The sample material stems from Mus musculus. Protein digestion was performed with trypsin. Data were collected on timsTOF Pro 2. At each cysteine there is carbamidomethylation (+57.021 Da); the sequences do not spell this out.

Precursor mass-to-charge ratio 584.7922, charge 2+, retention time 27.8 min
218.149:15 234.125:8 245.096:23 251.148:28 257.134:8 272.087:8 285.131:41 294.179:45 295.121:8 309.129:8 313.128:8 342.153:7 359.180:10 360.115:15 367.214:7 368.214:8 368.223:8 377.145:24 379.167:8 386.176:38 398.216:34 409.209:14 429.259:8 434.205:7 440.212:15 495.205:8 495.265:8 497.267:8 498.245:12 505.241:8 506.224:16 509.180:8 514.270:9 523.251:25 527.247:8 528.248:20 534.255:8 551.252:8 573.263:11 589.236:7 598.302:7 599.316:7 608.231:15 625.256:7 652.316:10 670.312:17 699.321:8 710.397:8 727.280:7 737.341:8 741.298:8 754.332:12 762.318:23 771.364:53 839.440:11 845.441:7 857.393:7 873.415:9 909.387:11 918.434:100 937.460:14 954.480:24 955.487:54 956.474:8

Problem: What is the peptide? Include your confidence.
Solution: IHFTFNDFK
Certainty: secure, 99%

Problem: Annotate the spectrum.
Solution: b_2 at 251.148; y_2 at 294.179; int. FND at 377.145; b_3 at 398.216; y_3 at 409.209; y_4-H2O at 505.241; y_4-NH3 at 506.224; y_4 at 523.251; y_8^2+ at 528.248; y_5-H2O at 652.316; y_5 at 670.312; y_6-NH3 at 754.332; y_6 at 771.364; b_7-H2O at 857.393; y_7 at 918.434

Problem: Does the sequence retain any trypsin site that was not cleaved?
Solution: Zero.

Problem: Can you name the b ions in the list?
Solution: b2 and b3.

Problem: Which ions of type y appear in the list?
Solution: y2, y3, y4, y5, y6, y7 and y8.